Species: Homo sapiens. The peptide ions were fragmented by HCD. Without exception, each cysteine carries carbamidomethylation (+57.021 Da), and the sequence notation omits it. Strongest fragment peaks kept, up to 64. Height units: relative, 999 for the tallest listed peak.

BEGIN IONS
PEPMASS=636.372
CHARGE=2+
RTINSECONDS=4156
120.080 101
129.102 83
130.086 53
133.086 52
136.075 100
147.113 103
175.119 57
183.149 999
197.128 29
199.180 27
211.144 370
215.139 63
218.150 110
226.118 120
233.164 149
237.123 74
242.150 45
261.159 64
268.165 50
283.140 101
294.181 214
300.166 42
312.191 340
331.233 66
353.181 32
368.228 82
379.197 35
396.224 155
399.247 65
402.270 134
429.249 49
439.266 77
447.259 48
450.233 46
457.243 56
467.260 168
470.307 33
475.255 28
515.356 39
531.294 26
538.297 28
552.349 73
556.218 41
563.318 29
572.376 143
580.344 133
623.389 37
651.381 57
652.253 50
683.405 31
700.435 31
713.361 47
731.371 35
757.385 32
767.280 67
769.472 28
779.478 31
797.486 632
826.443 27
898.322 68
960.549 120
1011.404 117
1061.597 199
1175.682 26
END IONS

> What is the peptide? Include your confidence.
PITYPQGLALAK
Confidence: very strong
Next best: none in contention

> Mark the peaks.
129.102 [y1-H2O+], 130.086 [y1-NH3+], 136.075 [imm(Y)], 147.113 [y1+], 183.149 [a2+], 197.128 [IT-H2O internal], 211.144 [b2+], 215.139 [IT internal], 218.150 [y2+], 226.118 [PQ internal], 242.150 [GLA internal], 283.140 [PQG internal], 294.181 [b3-H2O+], 312.191 [b3+], 331.233 [y3+], 396.224 [PQGL internal], 399.247 [y8++], 402.270 [y4+], 447.259 [a4+], 457.243 [b4-H2O+], 467.260 [PQGLA internal], 475.255 [b4+], 515.356 [y5+], 572.376 [y6+], 580.344 [PQGLAL internal], 683.405 [y7-NH3+], 700.435 [y7+], 757.385 [b7+], 797.486 [y8+], 960.549 [y9+], 1061.597 [y10+]

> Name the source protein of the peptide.
Ras-related C3 botulinum toxin substrate 2 (RAC2, P15153), residues 136 to 147.

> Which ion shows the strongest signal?
m/z: 183.149 | Ion: a2+ | Description: the first 2 residues (PI), charge 1+, minus CO

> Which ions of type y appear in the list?
y1, y2, y3, y4, y5, y6, y7, y8, y9 and y10.

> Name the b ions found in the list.
b2, b3, b4 and b7.